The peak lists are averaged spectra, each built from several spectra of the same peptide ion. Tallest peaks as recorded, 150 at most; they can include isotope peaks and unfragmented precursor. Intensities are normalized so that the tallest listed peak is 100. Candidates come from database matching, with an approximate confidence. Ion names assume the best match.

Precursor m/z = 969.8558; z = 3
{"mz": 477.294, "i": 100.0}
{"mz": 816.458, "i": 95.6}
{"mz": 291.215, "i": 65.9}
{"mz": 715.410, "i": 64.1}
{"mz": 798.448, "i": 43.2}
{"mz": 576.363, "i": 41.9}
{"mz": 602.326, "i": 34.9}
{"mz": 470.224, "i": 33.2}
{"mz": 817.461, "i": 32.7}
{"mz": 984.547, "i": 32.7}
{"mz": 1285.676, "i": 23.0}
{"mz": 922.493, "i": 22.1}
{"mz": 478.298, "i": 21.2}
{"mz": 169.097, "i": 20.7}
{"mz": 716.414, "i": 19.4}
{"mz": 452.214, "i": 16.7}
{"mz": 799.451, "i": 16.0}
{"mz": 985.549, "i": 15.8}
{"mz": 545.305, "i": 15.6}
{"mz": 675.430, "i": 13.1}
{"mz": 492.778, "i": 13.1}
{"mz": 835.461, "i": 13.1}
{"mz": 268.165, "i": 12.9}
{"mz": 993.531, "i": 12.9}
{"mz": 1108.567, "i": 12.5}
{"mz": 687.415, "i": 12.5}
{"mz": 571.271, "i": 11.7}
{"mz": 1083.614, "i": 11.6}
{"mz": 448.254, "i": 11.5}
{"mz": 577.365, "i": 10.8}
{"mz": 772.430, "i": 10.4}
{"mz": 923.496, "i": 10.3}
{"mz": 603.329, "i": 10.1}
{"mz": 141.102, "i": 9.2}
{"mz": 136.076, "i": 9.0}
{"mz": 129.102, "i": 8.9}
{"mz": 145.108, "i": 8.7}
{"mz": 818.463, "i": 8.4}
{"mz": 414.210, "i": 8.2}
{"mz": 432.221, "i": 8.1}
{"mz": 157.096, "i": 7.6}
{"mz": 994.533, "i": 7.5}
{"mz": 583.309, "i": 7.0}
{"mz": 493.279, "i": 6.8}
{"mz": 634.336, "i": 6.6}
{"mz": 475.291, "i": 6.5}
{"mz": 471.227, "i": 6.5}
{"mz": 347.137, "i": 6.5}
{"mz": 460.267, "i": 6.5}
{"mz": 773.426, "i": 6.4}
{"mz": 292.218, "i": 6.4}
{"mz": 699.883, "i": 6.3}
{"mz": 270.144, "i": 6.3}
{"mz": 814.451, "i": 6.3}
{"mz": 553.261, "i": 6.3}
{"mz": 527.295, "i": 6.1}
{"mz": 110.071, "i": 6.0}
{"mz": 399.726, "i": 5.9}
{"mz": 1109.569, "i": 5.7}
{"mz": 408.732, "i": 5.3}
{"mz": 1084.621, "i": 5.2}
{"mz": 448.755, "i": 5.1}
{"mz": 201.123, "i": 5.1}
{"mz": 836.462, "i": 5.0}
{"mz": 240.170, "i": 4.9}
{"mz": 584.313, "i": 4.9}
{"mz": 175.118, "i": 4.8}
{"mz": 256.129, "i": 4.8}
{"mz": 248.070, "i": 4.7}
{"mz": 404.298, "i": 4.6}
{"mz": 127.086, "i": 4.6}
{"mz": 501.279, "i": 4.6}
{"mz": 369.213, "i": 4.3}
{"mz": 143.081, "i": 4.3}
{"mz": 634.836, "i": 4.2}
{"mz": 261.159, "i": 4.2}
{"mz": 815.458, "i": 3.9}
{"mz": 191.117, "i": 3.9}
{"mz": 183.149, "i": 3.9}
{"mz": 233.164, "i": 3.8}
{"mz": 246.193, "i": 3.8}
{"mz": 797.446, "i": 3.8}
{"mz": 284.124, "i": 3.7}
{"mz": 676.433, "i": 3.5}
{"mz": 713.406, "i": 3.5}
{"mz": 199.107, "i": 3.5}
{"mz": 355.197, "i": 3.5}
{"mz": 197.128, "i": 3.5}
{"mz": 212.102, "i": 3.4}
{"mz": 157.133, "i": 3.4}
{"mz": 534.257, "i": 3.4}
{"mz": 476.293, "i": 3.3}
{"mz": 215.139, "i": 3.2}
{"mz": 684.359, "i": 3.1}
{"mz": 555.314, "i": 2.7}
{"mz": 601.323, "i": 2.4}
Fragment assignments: 291.215 is y1 +K[iTRAQ4plex]; 477.294 is y2 +W; 576.363 is y3 +V; 675.430 is y4 +V; 835.461 is y5 +C[Carbamidomethyl]; 922.493 is y6 +S; 993.531 is y7 +A; 432.221 is b3 +[iTRAQ4plex]-EGT; 545.305 is b4 +L; 602.326 is b5 +G; 715.410 is b6 +L; 816.458 is b7 +T; 984.547 is b9 +PA; 1083.614 is b10 +V; 1285.676 is b12 +SD; 460.267 is y2-17; 414.210 is b3-18; 527.295 is b4-18; 798.448 is b7-18; 687.415 is a6; 141.102 is int(PA-28); 143.081 is int(AA); 169.097 is int(PA); 197.128 is int(TL-18); 199.107 is int(TP); 215.139 is int(TL); 233.164 is int(LF-28); 248.070 is int(SC[Carbamidomethyl]); 261.159 is int(LF); 268.165 is int(PAV); 270.144 is int(TPA); 347.137 is int(SC[Carbamidomethyl]V); 355.197 is int(PAVS); 369.213 is int(GLTP); 470.224 is int(PAVSD); 583.309 is int(PAVSDL); 145.108 is tag ion; 292.218 is y1+i; 471.227 is int(PAVSD)+i; 478.298 is y2+i; 577.365 is y3+i; 584.313 is int(PAVSDL)+i; 603.329 is b5+i; 676.433 is y4+i; 716.414 is b6+i; 799.451 is b7-18+i; 817.461 is b7+i; 818.463 is b7+2i; 836.462 is y5+i; 923.496 is y6+i; 985.549 is b9+i; 994.533 is y7+i; 1084.621 is b10+i
Peptide: [iTRAQ4plex]-EGTLGLTPAVSDLFAAINASC[Carbamidomethyl]VVWK[iTRAQ4plex]
How sure: 99%
Mods: an iTRAQ 4-plex tag on the N-terminus, carbamidomethylation on C21 and an iTRAQ 4-plex tag on K25 | Formula: C126[13C]6H211N31[15N]2O38S | Backbone bonds with an ion: 15 of 24 | Order taken from the database: E1-T3, P8-A9, S11-D12, L13-N18

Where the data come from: Sampled organism(s): Plasmodium falciparum. Frag. method: HCD.